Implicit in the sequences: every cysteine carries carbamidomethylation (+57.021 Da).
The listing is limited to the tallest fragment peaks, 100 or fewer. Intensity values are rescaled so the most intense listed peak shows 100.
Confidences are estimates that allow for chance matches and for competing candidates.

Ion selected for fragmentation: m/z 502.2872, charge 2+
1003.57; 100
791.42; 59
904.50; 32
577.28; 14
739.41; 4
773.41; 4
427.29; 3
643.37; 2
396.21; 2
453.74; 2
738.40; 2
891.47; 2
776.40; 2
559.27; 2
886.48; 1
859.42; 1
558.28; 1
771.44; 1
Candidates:
#1 VLK[hydroxyisobutyryl]DEVSK (40%)
Measured neutral mass: 1002.560 Da
Labelled peaks: y5 at 577.28 | y6 at 791.42 | y6 2+ at 396.21 | y7 at 904.50 | b3 at 427.29 | y5-H2O at 559.27 | parent at 1003.57 | internal-K[hydroxyisobutyryl]DEV at 558.28

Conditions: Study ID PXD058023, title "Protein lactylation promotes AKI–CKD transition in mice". The sample originates from Mus musculus. Conditions of this sample: material: kidney. The digestion used trypsin. Acquired on timsTOF Pro. The software merged each recognised isotope cluster into one peak at charge 1.